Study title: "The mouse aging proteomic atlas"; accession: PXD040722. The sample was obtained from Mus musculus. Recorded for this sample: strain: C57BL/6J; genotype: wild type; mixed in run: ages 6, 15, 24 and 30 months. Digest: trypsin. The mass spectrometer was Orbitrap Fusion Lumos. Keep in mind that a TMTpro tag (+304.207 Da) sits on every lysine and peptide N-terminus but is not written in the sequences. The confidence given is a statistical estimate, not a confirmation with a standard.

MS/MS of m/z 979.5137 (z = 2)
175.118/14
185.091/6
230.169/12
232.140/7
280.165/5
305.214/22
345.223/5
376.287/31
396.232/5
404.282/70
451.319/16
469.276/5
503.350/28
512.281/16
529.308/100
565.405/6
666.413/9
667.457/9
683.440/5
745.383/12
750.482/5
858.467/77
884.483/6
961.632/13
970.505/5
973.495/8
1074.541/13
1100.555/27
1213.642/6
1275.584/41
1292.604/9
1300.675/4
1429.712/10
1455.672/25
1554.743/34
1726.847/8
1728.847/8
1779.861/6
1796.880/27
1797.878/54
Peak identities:
175.118: y1
232.140: y2
345.223: y3
529.308: y5
745.383: y7
858.467: y8
973.495: y9
1074.541: y10
1292.604: y11
1455.672: y12
1554.743: y13
404.282: b1
503.350: b2
666.413: b3
884.483: b4
1100.555: b6
1213.642: b7
1300.675: b8
1429.712: b9
512.281: y5-NH3
1275.584: y11-NH3
376.287: a1
970.505: precursor-H2O++
185.091: PS internal
305.214: intact tag
First choice: VVYW[Dioxidation]TDISEPSIGR
Certainty: good
Molecular formula: C82[13C]7H137N19[15N]2O28 | Intensity explained: 76% | Bond coverage: 12 of 13 | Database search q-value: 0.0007 | Source protein: Nidogen-1 (Nid1, P10493) | Protein positions: 989-1002 | Taxon: Mus musculus | Measured neutral mass: 1957.013 Da | Residues the ladder does not order: P10-S11